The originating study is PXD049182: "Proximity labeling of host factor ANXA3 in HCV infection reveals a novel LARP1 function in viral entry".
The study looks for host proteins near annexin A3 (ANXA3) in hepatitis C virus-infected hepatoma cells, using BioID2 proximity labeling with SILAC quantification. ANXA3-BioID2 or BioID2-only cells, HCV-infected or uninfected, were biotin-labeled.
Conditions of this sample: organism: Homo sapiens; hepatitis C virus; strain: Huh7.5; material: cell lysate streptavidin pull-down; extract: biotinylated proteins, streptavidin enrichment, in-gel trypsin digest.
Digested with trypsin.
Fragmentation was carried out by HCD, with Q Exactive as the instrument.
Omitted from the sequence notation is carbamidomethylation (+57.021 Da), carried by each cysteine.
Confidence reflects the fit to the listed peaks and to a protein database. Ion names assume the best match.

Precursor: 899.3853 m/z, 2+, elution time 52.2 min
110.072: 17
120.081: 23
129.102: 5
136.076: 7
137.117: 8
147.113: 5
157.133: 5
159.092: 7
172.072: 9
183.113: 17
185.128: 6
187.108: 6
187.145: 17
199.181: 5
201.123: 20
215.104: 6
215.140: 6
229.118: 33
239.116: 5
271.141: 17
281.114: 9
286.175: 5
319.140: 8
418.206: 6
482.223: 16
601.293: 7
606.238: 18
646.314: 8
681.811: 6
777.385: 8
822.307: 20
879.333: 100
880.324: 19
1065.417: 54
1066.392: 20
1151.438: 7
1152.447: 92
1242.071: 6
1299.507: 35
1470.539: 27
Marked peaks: 185.13 y1; 286.18 y2; 606.24 y4; 822.31 y6; 879.33 y7; 1065.42 y8; 1152.45 y9; 1299.51 y10; 229.12 b2; 646.31 b6; 482.22 b5-NH3; 201.12 a2; 172.07 internal GN; 187.11 internal DV-CO; 215.10 internal DV; 271.14 internal VGN; 319.14 internal GNF; 418.21 internal VGNF; 120.08 imm. F; 159.09 imm. W
Peptide candidates:
* LDVGNFSWGSECCTR[Label:13C(6)15N(4)] 99%
Chemical formula: C68[13C]6H110N18[15N]4O26S2; Calculated monoisotopic mass: 1796.7486 Da; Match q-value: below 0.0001; Order taken from the database: L1-D2, V3-N5, S10-E11